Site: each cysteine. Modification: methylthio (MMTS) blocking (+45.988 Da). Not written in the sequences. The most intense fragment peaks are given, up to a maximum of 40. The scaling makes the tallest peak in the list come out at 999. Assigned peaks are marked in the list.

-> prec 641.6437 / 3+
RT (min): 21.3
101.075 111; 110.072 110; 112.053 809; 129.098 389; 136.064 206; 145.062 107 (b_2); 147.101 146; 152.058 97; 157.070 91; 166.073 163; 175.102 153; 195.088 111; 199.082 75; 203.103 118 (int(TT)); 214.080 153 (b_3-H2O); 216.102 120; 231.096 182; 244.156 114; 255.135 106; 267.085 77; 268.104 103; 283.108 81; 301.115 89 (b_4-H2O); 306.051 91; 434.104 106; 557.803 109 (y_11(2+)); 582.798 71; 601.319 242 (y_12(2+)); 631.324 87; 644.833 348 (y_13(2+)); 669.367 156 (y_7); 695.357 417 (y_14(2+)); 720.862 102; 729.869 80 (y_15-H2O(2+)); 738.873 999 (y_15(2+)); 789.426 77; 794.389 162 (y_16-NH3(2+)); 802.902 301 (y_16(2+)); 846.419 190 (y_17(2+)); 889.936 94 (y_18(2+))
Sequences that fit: {"GSSSQSTSSSTTRPGTAAPR": "90%"}
PTMs: none
Chemical formula: C74H127N27O33
Monoisotopic mass: 1921.9090 Da
Matched intensity: 49%
Cleavages seen: 9 of 19
Observed mass: 1921.909 Da

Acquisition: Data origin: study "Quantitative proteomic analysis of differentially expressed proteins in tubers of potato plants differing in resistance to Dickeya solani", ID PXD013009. Sampled organism(s): Solanum tuberosum. Conditions of this sample: material: tuber tissue. Proteins were digested with trypsin. What were the spectra measured on? Q Exactive.